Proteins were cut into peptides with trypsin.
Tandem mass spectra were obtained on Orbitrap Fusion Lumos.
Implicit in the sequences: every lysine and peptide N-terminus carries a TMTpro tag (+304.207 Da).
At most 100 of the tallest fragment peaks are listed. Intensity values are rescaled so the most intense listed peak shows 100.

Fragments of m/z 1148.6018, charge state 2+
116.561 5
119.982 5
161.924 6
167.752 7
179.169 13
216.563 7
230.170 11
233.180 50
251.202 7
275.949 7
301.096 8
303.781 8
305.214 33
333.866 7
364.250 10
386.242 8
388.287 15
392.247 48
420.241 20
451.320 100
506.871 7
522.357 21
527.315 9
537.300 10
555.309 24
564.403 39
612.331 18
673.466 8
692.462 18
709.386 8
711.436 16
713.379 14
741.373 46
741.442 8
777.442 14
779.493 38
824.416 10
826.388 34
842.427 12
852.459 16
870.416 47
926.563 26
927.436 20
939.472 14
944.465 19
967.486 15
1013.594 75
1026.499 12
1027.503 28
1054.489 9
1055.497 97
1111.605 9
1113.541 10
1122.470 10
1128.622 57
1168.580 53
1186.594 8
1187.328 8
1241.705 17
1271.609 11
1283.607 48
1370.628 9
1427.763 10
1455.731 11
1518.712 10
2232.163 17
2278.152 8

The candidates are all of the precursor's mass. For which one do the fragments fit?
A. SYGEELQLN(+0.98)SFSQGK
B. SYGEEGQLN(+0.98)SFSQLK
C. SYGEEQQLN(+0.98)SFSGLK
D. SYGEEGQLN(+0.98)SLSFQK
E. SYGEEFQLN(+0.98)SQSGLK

Answer: B

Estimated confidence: high
Fragment matches: 451.320 = y1, 1055.497 = b7, 1013.594 = y6, 1128.622 = y7, 1168.580 = b8, 392.247 = b1, 1283.607 = b9, 870.416 = b5, 741.373 = b4, 564.403 = y2, 779.493 = y4, 305.214 = tag ion, 1027.503 = a7, 926.563 = y5, 555.309 = b2, 927.436 = b6, 944.465 = y14-NH3++, 692.462 = y3, 612.331 = b3, 1241.705 = y8, 713.379 = a4, 842.427 = a5, 537.300 = b2-H2O, 364.250 = a1, 527.315 = a2, 1370.628 = b10